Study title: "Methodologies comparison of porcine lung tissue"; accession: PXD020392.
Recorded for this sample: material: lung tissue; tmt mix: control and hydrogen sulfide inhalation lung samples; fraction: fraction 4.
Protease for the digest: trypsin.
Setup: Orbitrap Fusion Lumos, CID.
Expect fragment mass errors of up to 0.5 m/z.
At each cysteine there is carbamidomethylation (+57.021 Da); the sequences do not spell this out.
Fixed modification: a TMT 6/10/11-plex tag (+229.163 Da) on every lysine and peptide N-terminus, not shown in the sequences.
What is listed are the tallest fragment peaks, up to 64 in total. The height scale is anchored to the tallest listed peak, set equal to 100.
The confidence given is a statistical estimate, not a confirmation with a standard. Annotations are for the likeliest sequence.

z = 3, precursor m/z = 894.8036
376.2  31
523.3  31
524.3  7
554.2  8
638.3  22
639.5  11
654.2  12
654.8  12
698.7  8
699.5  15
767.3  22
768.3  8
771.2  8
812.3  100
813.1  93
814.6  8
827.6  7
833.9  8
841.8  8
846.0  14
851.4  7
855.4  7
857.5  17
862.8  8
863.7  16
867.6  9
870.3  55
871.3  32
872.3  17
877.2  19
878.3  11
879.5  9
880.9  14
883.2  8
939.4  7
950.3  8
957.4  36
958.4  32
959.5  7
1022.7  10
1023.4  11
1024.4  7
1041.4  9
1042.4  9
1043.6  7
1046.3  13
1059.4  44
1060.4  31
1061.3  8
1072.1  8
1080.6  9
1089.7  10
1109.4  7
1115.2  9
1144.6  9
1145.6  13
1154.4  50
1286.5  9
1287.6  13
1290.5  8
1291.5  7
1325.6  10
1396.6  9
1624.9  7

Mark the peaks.
y1 +K (376.2) | y2 +F (523.3) | y3 +D (638.3) | y4 +E (767.3) | y6 +YE (1059.4) | y8 +NL (1286.5) | y13++ (863.7) | b5 (771.2) | b6 +V (870.3) | b7 +S (957.4) | b11 (1325.6) | b12 +A (1396.6) | b12++ (698.7) | b14++ +NL (812.3) | b17++ +YEE (1023.4) | b18++ +D (1080.6) | b19++ +F (1154.4) | y6-H2O (1041.4) | y6-NH3 (1042.4) | b7-H2O (939.4) | b11-H2O++ or b11-NH3++ (654.8) | y2 isotope (524.3) | y4 isotope (768.3) | b6 isotope (871.3) | y6-NH3 isotope (1043.6) | y6 isotope (1060.4)

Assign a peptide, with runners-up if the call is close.
ANELNVSPASLANLYEEDFK [almost certain, 99%]